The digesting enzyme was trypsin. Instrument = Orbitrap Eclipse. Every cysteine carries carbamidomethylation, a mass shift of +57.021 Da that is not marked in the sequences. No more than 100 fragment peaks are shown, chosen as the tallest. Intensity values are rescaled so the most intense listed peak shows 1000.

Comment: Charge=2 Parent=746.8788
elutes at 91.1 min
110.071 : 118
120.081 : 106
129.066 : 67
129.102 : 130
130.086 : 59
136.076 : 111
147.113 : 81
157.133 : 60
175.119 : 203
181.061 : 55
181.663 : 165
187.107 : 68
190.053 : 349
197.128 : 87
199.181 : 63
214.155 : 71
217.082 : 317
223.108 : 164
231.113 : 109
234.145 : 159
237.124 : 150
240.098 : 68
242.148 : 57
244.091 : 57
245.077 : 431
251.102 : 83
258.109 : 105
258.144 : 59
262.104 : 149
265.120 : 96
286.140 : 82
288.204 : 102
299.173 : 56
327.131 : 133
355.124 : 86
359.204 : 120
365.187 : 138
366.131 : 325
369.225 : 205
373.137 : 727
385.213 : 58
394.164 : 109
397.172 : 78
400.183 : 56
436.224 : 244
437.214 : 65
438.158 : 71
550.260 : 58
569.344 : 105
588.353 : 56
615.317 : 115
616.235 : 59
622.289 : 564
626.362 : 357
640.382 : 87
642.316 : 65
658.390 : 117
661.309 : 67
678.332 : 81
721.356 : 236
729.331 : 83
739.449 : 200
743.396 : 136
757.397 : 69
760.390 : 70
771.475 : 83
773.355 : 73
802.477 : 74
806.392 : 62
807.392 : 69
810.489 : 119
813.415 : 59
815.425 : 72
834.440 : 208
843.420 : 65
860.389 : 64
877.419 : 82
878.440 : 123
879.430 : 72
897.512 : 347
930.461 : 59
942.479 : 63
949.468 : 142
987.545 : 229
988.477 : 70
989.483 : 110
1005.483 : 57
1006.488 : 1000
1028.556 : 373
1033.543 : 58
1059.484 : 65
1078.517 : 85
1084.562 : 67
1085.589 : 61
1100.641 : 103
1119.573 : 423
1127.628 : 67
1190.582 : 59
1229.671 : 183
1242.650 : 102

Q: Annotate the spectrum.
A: y1 = 175.119, y2 = 288.204, y5 = 569.344, y6 = 626.362, y7 = 739.449, y8 = 810.489, y9 = 897.512, y10 = 1028.556, y11 = 1127.628, y12 = 1242.650, b2 = 251.102, b3 = 366.131, a2 = 223.108, immonium Y = 136.076

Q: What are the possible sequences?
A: SYDVMSAIGPSPLR
Estimated confidence: near certain, 99%
Lower-ranked matches: n/a
Probably mixed in: DEQIGDLVGEAMSK (2+), giving y1 = 147.113, y2 = 234.145, b2 = 245.077, y3 = 365.187, b3 = 373.137, y4 = 436.224, y6 = 622.289, y7 = 721.356, y8 = 834.440, y9 = 949.468, y10 = 1006.488, y11 = 1119.573